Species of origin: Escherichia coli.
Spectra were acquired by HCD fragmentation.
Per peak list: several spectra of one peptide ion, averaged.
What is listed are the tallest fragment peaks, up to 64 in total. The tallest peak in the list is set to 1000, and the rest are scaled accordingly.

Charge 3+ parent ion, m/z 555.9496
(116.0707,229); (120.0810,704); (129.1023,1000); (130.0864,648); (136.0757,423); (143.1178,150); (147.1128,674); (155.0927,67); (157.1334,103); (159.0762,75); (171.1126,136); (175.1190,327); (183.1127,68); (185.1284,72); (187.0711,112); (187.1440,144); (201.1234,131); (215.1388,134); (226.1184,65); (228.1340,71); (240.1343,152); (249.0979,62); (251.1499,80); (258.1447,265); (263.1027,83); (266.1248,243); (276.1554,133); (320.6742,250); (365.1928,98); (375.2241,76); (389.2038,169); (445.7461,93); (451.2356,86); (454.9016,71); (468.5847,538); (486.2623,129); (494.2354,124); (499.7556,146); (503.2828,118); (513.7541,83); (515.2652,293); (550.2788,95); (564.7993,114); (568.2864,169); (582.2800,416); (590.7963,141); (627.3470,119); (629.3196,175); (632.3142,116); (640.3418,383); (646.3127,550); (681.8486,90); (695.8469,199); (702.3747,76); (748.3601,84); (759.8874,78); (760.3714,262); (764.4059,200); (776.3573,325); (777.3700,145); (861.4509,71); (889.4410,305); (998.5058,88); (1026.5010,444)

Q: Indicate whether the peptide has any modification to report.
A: Negative.

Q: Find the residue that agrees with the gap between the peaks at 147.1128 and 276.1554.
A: A difference of 129.0426 is observed; it matches glutamate (E), residue mass 129.0426.

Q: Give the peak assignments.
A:
147.1128 y1
276.1554 y2
375.2241 y3
503.2828 y4
640.3418 y5
320.6742 y5^2+
389.2038 y6^2+
445.7461 y7^2+
702.3747 y11^2+
468.5847 y11^3+
759.8874 y12^2+
263.1027 b2
776.3573 b6
889.4410 b7
1026.5010 b8
513.7541 b8^2+
582.2800 b9^2+
646.3127 b10^2+
695.8469 b11^2+
760.3714 b12^2+
129.1023 y1-18
130.0864 y1-17
258.1447 y2-18
515.2652 b4-17
748.3601 a6
861.4509 a7
998.5058 a8
550.2788 prec-17^3+
228.1340 internal QV
251.1499 internal LH
266.1248 internal HQ
365.1928 internal HQV
494.2354 internal HQVE
120.0810 immonium F
777.3700 b6 isotope

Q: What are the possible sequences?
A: FDLRDELHHQVEK
Estimated confidence: secure